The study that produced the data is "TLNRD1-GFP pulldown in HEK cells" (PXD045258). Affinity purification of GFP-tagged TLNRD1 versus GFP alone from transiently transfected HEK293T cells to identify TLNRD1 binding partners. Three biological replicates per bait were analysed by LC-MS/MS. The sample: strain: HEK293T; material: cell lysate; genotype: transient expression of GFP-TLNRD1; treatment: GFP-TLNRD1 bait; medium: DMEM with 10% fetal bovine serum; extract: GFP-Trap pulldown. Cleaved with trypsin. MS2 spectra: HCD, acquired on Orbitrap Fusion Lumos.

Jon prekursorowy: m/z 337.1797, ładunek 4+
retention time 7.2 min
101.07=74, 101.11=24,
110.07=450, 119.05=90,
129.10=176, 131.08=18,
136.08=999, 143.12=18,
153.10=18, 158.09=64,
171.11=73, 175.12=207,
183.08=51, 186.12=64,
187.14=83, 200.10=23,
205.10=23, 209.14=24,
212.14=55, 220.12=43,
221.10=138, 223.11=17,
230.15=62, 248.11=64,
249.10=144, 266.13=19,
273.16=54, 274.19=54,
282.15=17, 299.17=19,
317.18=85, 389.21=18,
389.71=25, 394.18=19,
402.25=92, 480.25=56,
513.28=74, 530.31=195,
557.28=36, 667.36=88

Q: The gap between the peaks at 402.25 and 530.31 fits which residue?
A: They sit 128.06 apart, and that matches glutamine (Q) (residue mass 128.06).

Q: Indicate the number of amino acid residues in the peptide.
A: 11 amino acid residues.

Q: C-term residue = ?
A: Arginine, i.e. R.

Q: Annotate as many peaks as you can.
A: 101.07 imm. Q, 101.11 a1, 110.07 imm. H, 136.08 imm. Y, 158.09 y1-NH3, 175.12 y1, 200.10 internal AQ, 212.14 b2-H2O, 230.15 b2, 266.13 internal QH, 274.19 y2, 299.17 b3-H2O, 317.18 b3, 394.18 internal QHQ, 402.25 y3, 480.25 b4, 513.28 y4-NH3, 530.31 y4, 667.36 y5

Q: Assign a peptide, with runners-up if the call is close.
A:
* KTSYAQHQQVR, 99%

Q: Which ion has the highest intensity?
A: At m/z 136.08: imm. Y, corresponding to the immonium ion of tyrosine.